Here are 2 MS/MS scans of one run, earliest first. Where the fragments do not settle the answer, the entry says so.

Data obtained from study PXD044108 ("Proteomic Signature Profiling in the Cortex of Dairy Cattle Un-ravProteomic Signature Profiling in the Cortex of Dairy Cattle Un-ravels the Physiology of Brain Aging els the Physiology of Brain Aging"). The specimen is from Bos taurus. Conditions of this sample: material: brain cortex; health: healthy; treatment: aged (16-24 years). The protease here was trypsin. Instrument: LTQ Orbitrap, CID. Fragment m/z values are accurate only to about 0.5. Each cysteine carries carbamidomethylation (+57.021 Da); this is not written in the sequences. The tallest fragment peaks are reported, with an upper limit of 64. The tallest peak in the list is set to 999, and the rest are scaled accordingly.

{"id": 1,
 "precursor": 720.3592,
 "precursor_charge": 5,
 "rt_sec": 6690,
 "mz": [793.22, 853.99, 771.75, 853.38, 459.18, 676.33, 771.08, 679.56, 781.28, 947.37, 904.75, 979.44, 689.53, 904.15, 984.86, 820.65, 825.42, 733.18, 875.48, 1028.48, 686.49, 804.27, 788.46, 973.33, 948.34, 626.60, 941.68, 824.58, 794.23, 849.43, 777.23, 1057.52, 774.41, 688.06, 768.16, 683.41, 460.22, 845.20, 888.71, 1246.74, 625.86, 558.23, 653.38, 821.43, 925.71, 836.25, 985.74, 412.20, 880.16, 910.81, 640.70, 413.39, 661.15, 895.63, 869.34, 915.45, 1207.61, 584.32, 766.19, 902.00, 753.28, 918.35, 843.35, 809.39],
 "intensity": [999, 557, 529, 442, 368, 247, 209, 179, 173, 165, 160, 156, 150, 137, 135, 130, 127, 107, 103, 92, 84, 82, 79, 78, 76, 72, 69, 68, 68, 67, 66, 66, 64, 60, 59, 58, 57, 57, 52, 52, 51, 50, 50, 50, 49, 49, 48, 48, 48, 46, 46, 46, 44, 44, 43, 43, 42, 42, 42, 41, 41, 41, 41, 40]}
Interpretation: GENQSPIELNTKEISHDPSLKPWTASYDPGSAK isolated at M+1
Confidence in the match: 0.65
Competing matches: GEN(+0.98)QSPIELNTKEISHDPSLKPWTASYDPGSAK, probability 0.10; GENQSPIELN(+0.98)TKEISHDPSLKPWTASYDPGSAK, probability 0.05
Deamidation and a 13C precursor both add about 1 Da.
Observed mass: 3596.760 Da (M+1 peak)
Annotation (best match):
459.18: y5
460.22: y5 isotope
804.27: y15^2+
853.38: y16^2+
947.37: b17^2+
979.44: y10-NH3 or y18^2+
1207.61: y22^2+

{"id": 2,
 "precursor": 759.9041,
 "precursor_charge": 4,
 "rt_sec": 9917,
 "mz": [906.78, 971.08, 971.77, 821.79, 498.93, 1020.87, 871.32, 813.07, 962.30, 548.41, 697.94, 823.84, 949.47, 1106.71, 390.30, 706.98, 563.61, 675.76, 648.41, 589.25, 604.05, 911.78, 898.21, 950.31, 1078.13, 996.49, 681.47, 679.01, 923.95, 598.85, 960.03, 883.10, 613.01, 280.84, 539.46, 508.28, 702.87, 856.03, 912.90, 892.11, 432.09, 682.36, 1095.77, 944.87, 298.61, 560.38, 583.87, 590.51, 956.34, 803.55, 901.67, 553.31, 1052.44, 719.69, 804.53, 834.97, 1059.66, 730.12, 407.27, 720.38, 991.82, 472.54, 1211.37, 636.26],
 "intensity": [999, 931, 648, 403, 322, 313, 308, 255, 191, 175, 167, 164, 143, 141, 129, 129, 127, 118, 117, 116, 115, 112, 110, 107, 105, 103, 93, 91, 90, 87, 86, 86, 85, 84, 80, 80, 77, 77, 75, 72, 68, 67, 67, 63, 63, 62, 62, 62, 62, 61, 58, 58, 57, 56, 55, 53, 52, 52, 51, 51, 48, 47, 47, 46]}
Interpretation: AHITLGCAGDVEAVQTGIDLLEIVRQEK isolated at M+1
Confidence in the match: 0.85
Observed mass: 3035.587 Da (M+1 peak) | Stretches of unproven order: A1-A8, Q15-T16, G17-L21, E22-V24, R25-K28
Annotation:
280.84: y4^2+
498.93: b10^2+
548.41: b11^2+ or y14^3+
560.38: y4
613.01: b12^2+
648.41: b13^2+
697.94: b14^2+
706.98: y12^2+
803.55: b16-H2O^2+
821.79: y14^2+
871.32: y15^2+
901.67: y7
906.78: y16^2+
971.08: y17^2+
996.49: b10
1020.87: y18^2+
1078.13: y19^2+
1106.71: y20^2+